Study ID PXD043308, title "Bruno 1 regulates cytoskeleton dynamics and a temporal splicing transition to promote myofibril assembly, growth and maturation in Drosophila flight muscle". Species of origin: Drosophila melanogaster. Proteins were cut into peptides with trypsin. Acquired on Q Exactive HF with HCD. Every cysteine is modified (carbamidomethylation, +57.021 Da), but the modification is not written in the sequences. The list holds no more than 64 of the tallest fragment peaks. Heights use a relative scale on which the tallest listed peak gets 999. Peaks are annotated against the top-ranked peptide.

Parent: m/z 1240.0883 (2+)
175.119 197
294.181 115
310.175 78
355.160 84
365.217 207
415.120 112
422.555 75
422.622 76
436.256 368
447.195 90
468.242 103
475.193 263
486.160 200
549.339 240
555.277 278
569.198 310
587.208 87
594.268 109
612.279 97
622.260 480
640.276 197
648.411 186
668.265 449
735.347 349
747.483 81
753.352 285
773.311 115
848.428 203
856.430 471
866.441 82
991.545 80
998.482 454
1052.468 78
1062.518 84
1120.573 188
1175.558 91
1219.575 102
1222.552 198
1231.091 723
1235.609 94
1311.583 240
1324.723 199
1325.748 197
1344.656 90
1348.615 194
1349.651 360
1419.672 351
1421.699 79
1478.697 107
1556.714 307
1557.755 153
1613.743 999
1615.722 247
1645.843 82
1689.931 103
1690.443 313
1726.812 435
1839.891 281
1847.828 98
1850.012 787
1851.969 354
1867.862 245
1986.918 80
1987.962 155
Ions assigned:
175.119	y1
856.430	y6
1219.575	y9
1348.615	y10
1556.714	y12
1613.743	y13
1726.812	y14
1839.891	y15
1062.518	y17^2
1175.558	y19^2
640.276	b5
753.352	b6
866.441	b7
475.193	b4-H2O
622.260	b5-H2O
735.347	b6-H2O
848.428	b7-H2O
612.279	a5
1231.091	parent-H2O^2
Candidates:
  EPEHFLIGHAETFDNYYQLR (secure)
Formula: C114H159N29O34 | Calculated monoisotopic mass: 2478.1604 Da | Precursor error: +0.7 ppm | Share of listed intensity explained: 40% | Cleavages seen: 10 of 19 | Species: Drosophila melanogaster | Neutral mass: 2478.162 Da